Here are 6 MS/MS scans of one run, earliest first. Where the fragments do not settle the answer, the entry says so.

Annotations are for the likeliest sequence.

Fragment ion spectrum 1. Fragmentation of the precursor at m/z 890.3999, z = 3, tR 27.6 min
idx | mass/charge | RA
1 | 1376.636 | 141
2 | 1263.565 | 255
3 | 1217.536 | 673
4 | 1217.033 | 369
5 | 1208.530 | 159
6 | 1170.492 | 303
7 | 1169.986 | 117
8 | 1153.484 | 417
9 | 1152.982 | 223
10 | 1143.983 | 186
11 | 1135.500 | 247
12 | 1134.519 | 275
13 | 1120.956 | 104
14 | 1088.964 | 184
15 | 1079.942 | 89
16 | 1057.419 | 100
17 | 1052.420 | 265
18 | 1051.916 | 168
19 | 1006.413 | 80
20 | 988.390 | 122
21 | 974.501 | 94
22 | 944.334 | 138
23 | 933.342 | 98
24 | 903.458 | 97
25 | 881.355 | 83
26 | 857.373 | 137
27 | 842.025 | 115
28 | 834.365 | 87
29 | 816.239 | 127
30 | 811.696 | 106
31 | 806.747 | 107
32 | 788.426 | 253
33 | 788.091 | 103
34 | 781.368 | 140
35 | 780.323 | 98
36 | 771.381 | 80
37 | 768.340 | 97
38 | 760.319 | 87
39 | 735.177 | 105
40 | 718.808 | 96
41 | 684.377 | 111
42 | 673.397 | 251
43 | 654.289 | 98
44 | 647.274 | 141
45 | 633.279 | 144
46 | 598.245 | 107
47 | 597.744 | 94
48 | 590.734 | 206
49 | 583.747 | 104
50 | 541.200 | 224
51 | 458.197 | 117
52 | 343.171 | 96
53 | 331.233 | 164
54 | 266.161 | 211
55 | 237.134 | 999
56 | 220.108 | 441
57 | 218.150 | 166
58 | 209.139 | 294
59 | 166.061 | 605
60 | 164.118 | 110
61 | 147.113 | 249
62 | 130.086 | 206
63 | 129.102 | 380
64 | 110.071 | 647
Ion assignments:
110.071,imm H
129.102,y(1)-H2O+
130.086,y(1)-NH3+
147.113,y(1)+
209.139,a(2)+
218.150,y(2)+
237.134,b(2)+
266.161,int(HK)
331.233,y(3)+
343.171,int(DRA)
458.197,int(ADDR)
590.734,b(9)++
647.274,b(10)++
673.397,y(6)+
768.340,b(12)++
788.426,y(7)+
811.696,y(20)+++
857.373,y(21)+++
903.458,y(8)+
1079.942,y(18)-NH3++
1134.519,y(10)+
1143.983,y(19)-H2O++
1152.982,y(19)++
1153.484,y(19)++ 13C
1169.986,b(19)++
1170.492,b(19)++ 13C
1208.530,y(20)-NH3++
1217.033,y(20)++
1217.536,y(20)++ 13C
1263.565,y(11)+
1376.636,y(12)+
Best hit: VHKEC[Carbamidomethyl]C[Carbamidomethyl]H[Carbamidomethyl]GDLLEC[Carbamidomethyl]ADDRADLAK
Conf.: outside chance, 35%
Runners-up: VHKEC[Carbamidomethyl]C[Carbamidomethyl]HGD[Carbamidomethyl]LLEC[Carbamidomethyl]ADDRADLAK - outside chance, 20%; VHKE[Carbamidomethyl]C[Carbamidomethyl]C[Carbamidomethyl]HGDLLEC[Carbamidomethyl]ADDRADLAK - outside chance, 20%; other - outside chance, 25%
These differ only in where the modification sits.

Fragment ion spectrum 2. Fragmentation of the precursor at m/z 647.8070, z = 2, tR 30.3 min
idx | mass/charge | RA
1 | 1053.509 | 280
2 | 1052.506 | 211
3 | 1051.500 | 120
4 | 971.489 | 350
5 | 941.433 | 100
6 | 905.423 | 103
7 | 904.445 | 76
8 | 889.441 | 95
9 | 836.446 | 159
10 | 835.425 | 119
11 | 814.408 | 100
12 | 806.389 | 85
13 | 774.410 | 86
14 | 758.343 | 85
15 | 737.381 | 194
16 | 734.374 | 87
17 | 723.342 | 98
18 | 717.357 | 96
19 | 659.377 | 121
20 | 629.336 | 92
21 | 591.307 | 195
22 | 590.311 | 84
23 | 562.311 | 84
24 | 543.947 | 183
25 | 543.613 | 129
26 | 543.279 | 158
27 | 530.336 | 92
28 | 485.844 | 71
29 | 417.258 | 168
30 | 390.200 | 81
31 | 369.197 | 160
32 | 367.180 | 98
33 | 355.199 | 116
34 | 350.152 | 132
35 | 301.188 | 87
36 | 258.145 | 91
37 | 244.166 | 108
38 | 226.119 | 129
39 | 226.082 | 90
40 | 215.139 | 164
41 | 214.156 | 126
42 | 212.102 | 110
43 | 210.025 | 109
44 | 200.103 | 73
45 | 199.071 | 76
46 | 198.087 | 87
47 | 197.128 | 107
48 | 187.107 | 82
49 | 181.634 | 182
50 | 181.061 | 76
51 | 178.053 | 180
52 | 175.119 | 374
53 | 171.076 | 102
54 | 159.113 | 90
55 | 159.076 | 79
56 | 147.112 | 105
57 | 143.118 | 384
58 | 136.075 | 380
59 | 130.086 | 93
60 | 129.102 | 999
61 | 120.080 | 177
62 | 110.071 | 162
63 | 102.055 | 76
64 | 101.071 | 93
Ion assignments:
102.055,imm E
120.080,imm F
129.102,y(1)-H2O+
130.086,y(1)-NH3+
147.112,y(1)+
226.119,b(2)-H2O+
258.145,y(2)-H2O+
390.200,y(3)+
723.342,y(5)+
758.343,b(6)+
905.423,b(7)+
1051.500,y(8)+
Best hit: KDAE[Carbamidomethyl]AWFNEK
Conf.: outside chance, 35%
Runners-up: other - favoured, 65%

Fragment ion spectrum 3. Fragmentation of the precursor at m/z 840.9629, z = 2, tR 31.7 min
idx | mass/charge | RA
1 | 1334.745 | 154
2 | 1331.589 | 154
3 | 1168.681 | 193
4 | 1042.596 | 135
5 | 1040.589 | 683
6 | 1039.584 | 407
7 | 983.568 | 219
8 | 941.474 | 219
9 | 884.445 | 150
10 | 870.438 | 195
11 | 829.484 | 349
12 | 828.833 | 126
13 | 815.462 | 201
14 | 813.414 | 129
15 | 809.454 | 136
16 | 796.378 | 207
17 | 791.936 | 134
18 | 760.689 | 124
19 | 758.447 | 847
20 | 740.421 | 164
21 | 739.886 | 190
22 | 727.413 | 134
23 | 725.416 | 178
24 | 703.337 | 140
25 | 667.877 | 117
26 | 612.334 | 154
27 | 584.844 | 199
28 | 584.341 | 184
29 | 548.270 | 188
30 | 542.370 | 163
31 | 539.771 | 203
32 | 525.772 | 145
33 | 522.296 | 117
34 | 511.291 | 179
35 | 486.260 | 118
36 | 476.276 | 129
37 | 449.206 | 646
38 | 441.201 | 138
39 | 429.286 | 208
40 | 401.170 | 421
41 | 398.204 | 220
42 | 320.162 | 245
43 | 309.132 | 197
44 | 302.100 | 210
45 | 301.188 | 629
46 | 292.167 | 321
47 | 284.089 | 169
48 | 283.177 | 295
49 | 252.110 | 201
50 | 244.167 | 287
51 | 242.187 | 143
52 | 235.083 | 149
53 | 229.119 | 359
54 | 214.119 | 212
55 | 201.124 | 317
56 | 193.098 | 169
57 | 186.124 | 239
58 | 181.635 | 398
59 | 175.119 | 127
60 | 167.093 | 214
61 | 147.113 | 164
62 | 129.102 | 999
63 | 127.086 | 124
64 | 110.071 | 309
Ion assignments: no assignments
Best hit: not identified

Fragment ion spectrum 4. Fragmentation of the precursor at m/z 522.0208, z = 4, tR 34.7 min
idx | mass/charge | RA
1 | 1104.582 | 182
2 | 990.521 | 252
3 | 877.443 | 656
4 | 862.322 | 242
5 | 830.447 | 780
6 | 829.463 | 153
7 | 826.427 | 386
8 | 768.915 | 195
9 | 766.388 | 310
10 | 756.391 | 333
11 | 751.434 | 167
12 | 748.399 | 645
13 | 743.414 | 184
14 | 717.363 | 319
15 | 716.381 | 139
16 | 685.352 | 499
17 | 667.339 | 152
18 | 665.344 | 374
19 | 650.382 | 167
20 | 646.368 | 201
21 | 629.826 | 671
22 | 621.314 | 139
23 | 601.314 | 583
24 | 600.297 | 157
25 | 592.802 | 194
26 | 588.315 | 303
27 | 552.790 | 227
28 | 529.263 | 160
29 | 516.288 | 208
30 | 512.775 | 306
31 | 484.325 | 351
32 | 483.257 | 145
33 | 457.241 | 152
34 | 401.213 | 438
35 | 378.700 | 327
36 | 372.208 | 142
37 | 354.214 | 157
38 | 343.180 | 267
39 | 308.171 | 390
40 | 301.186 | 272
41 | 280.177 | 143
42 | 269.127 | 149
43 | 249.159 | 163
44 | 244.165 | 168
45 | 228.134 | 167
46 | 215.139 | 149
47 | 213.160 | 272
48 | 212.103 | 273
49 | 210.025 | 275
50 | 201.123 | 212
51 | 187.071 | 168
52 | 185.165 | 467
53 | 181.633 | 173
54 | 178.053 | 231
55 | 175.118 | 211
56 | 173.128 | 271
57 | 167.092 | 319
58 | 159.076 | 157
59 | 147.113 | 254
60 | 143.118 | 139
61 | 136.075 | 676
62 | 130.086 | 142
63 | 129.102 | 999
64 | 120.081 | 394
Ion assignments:
120.081,imm F
129.102,y(1)-H2O+
130.086,y(1)-NH3+
147.113,y(1)+
244.165,y(2)+
269.127,int(GPN)
301.186,y(3)+
343.180,b(6)++
378.700,b(7)++
401.213,y(11)+++
457.241,b(4)+
552.790,y(10)++
592.802,y(11)-NH3++
601.314,y(11)++
621.314,y(12)-NH3++
629.826,y(12)++
665.344,y(13)++
667.339,b(6)-H2O+
685.352,b(6)+
748.399,y(7)+
756.391,b(7)+
877.443,y(8)+
990.521,y(9)+
Best hit: VKGD[Carbamidomethyl]LDAAGPNLEGDFKGPK
Conf.: outside chance, 30%
Runners-up: [Carbamidomethyl]-VKGDLDAAGPNLEGDFKGPK - outside chance, 20%; VK[Carbamidomethyl]GDLDAAGPNLEGDFKGPK - outside chance, 15%; other - outside chance, 35%
These differ only in where the modification sits.

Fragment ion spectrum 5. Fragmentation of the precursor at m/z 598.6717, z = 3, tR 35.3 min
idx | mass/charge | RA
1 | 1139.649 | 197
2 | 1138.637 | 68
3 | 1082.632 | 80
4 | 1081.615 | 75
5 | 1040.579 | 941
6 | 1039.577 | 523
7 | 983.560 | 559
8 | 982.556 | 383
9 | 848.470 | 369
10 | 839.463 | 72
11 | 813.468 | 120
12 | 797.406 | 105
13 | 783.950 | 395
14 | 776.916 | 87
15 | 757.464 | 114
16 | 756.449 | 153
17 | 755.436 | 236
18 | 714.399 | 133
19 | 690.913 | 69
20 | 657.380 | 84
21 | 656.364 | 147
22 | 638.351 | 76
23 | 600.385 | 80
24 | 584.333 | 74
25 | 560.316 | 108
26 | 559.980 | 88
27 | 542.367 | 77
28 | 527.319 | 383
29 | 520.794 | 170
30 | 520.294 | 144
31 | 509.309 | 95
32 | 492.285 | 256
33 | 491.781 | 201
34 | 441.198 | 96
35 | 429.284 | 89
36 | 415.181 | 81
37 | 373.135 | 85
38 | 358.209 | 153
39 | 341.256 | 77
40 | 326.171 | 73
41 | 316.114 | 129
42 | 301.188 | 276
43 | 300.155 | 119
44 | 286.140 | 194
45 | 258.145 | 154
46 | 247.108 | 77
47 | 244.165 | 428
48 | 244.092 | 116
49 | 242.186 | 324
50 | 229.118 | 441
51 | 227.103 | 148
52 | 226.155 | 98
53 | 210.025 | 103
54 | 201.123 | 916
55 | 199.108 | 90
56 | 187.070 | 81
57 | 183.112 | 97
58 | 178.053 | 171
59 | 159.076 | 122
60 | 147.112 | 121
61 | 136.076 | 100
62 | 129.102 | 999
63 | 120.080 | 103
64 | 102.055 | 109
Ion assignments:
102.055,imm E
129.102,y(1)-H2O+
147.112,y(1)+
201.123,a(2)+
226.155,y(2)-H2O+
229.118,b(2)+
244.165,y(2)+
258.145,a(3)+
286.140,b(3)+
300.155,int(GEI)
301.188,y(3)+
316.114,int(EGE)
341.256,int(IKV)
415.181,b(4)+
429.284,y(4)+
520.294,y(9)++
520.794,y(9)++ 13C
542.367,y(5)+
638.351,b(6)-H2O+
656.364,b(6)+
755.436,b(7)+
839.463,y(15)-NH3++
1039.577,y(9)+
1138.637,y(10)+
Best hit: VEGEIKVPE[Carbamidomethyl]VDIKGPK
Conf.: favoured, 65%
Runners-up: VEGEIKVPEVD[Carbamidomethyl]IKGPK - outside chance, 5%; other - outside chance, 30%
These differ only in where the modification sits.

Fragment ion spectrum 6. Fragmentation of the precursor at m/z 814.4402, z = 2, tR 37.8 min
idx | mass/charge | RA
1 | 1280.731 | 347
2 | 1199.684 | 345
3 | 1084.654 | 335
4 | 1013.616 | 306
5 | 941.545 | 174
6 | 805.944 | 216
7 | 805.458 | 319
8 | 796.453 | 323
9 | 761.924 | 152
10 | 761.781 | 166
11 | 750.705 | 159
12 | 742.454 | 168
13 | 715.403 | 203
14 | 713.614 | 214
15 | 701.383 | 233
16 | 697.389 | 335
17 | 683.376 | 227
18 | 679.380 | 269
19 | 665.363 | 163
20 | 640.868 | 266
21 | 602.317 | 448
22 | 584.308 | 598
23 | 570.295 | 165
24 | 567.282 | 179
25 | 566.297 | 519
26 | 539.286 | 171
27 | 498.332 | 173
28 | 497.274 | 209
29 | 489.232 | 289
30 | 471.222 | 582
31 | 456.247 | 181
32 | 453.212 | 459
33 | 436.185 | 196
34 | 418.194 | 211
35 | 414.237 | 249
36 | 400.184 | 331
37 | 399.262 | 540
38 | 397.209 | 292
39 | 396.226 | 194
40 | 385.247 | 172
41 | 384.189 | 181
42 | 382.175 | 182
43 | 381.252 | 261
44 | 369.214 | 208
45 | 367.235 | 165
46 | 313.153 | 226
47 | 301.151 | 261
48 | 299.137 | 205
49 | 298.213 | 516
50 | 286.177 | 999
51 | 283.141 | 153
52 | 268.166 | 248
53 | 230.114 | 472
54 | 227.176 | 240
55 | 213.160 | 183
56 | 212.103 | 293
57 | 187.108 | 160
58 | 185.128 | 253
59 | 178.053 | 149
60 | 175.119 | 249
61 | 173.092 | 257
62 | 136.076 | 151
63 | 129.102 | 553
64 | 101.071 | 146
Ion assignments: no assignments
Best hit: not identified

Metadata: Sample origin: Mus musculus. The sample: material: keratinocytes; genotype: Cre-inducible TurboID-MAP3K1 transgenic. Proteins were cut into peptides with trypsin. Acquisition: HCD on Orbitrap Eclipse.